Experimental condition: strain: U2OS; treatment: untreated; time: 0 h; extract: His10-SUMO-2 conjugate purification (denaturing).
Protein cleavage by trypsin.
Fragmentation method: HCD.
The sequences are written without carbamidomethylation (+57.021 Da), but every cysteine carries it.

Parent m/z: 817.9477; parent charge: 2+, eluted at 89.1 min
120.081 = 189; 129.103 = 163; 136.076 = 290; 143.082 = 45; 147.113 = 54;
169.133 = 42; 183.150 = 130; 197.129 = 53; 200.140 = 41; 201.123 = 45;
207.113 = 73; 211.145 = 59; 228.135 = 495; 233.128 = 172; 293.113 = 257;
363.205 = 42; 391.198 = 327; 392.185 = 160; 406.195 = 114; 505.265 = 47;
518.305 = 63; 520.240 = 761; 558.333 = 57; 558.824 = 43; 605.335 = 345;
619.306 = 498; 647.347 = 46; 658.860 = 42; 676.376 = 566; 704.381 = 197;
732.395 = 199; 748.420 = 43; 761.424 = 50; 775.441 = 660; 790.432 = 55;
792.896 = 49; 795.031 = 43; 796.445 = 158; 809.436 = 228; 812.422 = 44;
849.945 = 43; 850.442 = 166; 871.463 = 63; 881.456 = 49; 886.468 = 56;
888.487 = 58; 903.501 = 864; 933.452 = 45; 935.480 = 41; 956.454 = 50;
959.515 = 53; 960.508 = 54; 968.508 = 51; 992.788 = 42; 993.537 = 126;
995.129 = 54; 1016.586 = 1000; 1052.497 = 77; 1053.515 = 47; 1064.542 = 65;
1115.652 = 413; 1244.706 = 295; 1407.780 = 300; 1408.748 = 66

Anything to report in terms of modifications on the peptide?
Yep: carbamylation on the N-terminus.

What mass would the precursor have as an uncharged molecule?
1633.881 Da, from (m/z − 1.00728) × 2.

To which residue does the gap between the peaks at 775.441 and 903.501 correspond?
Here the gap is 128.060, a match for glutamine (Q) with its residue mass of 128.059.

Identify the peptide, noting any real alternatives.
* (carb)-AIYEVLQVASSRAGK [0.99]

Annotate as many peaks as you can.
y(10) 1016.59
y(9) 903.50
b(4) 520.24
y(8) 775.44
y(7) 676.38
b(5) 619.31
b(2) 228.14
y(11) 1115.65
y(6) 605.34
b(3) 391.20
y(13) 1407.78
y(12) 1244.71
imm. Y 136.08
int. YE 293.11
precursor-17^2 809.44
b(6) 732.40
y(13)^2 704.38
y(1)-18 129.10
int. IYE 406.20
y(5) 518.31
y(11)^2 558.33
y(9)-17 886.47
y(1) 147.11
b(8) 959.52
int. IYEV 505.27
a(3) 363.21
a(2) 200.14

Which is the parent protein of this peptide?
DNA (cytosine-5)-methyltransferase 3A (DNMT3A, Q9Y6K1), residues 368 to 382.

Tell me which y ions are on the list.
y1, y5, y6, y7, y8, y9, y10, y11, y12 and y13.

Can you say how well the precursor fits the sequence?
Calculated m/z: 817.9467; error: +1.3 ppm.